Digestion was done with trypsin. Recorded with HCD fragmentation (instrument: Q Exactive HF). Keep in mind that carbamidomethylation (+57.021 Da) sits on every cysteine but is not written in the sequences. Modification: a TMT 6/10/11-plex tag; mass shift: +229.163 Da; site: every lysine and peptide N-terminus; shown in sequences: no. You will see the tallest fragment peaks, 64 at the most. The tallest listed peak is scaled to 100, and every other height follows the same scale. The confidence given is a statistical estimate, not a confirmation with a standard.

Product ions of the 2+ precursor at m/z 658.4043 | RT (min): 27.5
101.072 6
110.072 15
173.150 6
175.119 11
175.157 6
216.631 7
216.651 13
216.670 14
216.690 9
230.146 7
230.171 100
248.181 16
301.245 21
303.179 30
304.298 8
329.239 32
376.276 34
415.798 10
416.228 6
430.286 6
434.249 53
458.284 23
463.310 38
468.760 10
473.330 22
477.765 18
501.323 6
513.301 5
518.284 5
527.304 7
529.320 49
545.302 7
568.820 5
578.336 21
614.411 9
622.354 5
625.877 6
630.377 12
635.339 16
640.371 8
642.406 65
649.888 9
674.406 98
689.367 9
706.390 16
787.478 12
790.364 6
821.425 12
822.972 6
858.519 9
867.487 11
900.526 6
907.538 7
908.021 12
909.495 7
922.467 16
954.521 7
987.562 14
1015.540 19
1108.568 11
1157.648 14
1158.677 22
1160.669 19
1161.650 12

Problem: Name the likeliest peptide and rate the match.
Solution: VEAIPNSK
Assignment confidence: 99%

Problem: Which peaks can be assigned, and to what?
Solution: 230.171 cleaved tag, 674.406 y4, 642.406 b4, 529.320 b3, 463.310 y2, 376.276 y1, 329.239 b1, 458.284 b2, 301.245 a1, 987.562 y7, 787.478 y5, 649.888 p-NH3^2, 614.411 a4, 858.519 y6, 430.286 a2, 501.323 a3

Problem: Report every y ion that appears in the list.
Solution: y1, y2, y4, y5, y6 and y7.

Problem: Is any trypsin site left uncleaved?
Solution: No.

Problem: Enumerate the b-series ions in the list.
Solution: b1, b2, b3 and b4.